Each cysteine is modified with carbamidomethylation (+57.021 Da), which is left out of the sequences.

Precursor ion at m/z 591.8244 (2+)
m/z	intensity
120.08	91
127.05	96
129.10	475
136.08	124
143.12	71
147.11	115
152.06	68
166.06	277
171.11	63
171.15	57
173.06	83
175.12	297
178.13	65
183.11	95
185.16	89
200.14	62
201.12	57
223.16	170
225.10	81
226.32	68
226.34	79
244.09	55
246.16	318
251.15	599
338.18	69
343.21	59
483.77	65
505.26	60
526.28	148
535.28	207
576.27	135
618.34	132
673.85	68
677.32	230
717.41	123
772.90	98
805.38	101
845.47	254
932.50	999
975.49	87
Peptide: LHSQVLQAMR
Posterior probability: 99%
PTMs: none
Error: +0.3 ppm
Bonds covered: 7 of 9
Ions assigned: 175.12 y1, 223.16 a2, 225.10 HS internal, 251.15 b2, 338.18 b3, 505.26 y4, 526.28 y9-H2O^2, 535.28 y9^2, 618.34 y5, 717.41 y6, 845.47 y7, 932.50 y8

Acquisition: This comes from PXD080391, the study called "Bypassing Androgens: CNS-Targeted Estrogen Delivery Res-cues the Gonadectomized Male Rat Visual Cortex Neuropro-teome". Source species: Rattus norvegicus. Conditions of this sample: strain: Brown Norway; material: visual cortex; treatment: orchiectomy. Digestion of the proteins employed trypsin. Acquisition instrument: Orbitrap Exploris 480.